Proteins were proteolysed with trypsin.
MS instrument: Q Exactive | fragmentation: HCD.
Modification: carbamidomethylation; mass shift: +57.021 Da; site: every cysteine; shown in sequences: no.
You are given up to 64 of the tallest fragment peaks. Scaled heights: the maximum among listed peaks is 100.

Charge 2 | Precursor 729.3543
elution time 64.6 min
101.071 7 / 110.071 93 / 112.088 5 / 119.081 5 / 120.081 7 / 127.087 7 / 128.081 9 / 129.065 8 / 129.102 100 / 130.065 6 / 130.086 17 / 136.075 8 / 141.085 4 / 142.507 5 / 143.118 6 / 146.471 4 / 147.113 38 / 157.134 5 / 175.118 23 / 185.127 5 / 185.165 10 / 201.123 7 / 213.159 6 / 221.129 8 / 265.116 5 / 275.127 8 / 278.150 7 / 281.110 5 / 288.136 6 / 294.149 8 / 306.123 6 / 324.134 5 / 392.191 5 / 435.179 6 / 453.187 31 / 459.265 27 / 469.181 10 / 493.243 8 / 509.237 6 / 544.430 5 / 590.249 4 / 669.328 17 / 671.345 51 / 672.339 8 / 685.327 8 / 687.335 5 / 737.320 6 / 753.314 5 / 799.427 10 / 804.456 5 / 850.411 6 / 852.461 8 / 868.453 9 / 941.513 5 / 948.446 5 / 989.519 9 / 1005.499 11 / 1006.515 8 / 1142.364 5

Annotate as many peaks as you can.
y1 = 147.113; y2 = 294.149; y4 = 509.237; y7 = 868.453; y8 = 1005.499; b3 = 453.187; b4 = 590.249; b5 = 737.320; b6 = 850.411; y1-H2O = 129.102; y1-NH3 = 130.086; y7-CH4SO = 804.456; y8-CH4SO = 941.513; b3-H2O = 435.179; a2 = 288.136; imm. H = 110.071; imm. F = 120.081

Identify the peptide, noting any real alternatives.
EWHHFLVTNM(ox)K, 99%